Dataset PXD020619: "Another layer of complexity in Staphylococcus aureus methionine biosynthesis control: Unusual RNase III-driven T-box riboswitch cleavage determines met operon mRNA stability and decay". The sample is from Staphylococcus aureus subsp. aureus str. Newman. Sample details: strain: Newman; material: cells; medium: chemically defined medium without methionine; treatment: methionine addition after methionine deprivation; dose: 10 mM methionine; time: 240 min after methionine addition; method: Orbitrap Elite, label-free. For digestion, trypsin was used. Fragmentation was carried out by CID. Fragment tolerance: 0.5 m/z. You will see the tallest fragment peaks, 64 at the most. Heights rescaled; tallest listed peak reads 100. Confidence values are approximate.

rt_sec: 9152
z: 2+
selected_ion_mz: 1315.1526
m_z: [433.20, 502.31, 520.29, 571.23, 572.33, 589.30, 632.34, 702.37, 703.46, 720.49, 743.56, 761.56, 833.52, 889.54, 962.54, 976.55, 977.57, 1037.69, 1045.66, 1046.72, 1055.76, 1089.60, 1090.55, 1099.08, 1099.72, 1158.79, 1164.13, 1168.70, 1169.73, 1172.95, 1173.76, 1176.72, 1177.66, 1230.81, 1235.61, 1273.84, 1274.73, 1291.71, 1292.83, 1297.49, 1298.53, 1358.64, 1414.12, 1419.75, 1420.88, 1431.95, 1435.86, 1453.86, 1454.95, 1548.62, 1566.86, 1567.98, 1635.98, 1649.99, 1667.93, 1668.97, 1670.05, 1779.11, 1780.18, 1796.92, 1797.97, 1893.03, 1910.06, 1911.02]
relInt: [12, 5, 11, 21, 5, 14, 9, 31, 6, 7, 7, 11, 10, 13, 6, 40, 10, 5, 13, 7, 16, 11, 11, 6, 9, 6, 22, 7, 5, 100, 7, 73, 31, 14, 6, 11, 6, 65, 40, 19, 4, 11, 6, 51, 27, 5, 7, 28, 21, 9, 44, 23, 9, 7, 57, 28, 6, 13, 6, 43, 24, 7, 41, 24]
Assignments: b3+ 433.20 | b4-H2O+ 502.31 | b4+ 520.29 | b5-H2O+ 589.30 | y5+ 632.34 | b6-H2O+ 702.37 | b6+ 720.49 | y6-H2O+ 743.56 | y6+ 761.56 | b7+ 833.52 | y7+ 889.54 | b8+ 962.54 | y8+ 976.55 | y8+ isotope 977.57 | b9-H2O+ 1045.66 | b9-H2O+ isotope 1046.72 | y18++ 1055.76 | y9+ 1089.60 | y19++ 1099.08 | y10-H2O+ 1158.79 | b20-H2O++ 1168.70 | y20++ 1172.95 | y10+ 1176.72 | y10+ isotope 1177.66 | y11+ 1291.71 | y11+ isotope 1292.83 | y12+ 1419.75 | y12+ isotope 1420.88 | b12-H2O+ 1435.86 | b12+ 1453.86 | b12+ isotope 1454.95 | y13+ 1566.86 | y13+ isotope 1567.98 | b14-H2O+ 1635.98 | y14-H2O+ 1649.99 | y14+ 1667.93 | y14+ isotope 1668.97 | y15+ 1796.92 | y15+ isotope 1797.97 | y16-NH3+ 1893.03 | y16+ 1910.06 | y16+ isotope 1911.02
Sequences that fit:
1) [Carbamidomethyl]-IDFSSILETFKDSLSQEQEVTR [low, 60%]
2) ID[Carbamidomethyl]FSSILETFKDSLSQEQEVTR [very low, 10%]